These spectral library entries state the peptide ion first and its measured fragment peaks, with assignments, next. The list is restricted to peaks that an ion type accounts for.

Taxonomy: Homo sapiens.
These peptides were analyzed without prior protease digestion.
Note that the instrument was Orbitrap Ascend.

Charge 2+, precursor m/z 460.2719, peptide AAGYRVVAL
	115.087/14 (a2)
	132.102/14 (y1)
	136.076/8 (Imm-Y)
	143.082/4 (b2)
	203.140/21 (y2)
	519.267/8 (b5)
	557.376/5 (y5)
	618.337/10 (b6)
	689.409/19 (a7)
	717.406/50 (b7)
	720.441/10 (y6)
	760.447/8 (a8)
	777.463/100 (y7)
	788.445/40 (b8)
	848.500/16 (y8)
Match probability: 99%

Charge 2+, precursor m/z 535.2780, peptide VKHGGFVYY
	110.071/3 (Imm-H)
	120.081/6 (Imm-F)
	136.076/88 (Imm-Y)
	182.081/41 (y1)
	195.088/3 (int. HG)
	228.171/4 (b2)
	235.144/6 (int. VY-CO)
	263.140/2 (int. VY)
	345.145/51 (y2)
	347.220/3 (b3-H2O)
	361.188/3 (int. GGFV)
	365.230/3 (b3)
	399.177/8 (int. HGGF)
	598.351/5 (a6)
	608.331/3 (b6-H2O)
	626.342/23 (b6)
	697.415/38 (a7)
	707.400/8 (b7-H2O)
	708.390/8 (b7-NH3)
	725.410/99 (b7)
	842.383/7 (y7)
	860.477/90 (a8)
	870.462/8 (b8-H2O)
	871.454/5 (b8-NH3)
	888.474/100 (b8)
	953.456/4 (y8-NH3)
	970.480/7 (y8)
	1069.547/46 (prec)
Match probability: 99%

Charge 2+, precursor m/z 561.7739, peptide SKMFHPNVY
	110.071/6 (Imm-H)
	120.081/7 (Imm-F)
	136.076/26 (Imm-Y)
	182.081/24 (y1)
	198.124/7 (b2-H2O)
	212.103/40 (int. PN)
	216.134/30 (b2)
	235.119/5 (int. HP)
	281.151/11 (y2)
	311.172/31 (int. PNV)
	329.164/10 (b3-H2O)
	347.175/9 (b3)
	416.176/39 (int. MFH)
	475.219/6 (y4-NH3)
	492.245/67 (y4)
	494.243/8 (b4)
	518.260/5 (y8(2+))
	603.309/22 (a5)
	613.293/10 (b5-H2O)
	629.303/14 (y5)
	631.302/93 (b5)
	776.374/16 (y6)
	842.402/91 (b7)
	890.385/10 (y7-NH3)
	907.413/86 (y7)
	913.472/92 (a8)
	941.466/92 (b8)
	1122.535/100 (prec)
Match probability: 99%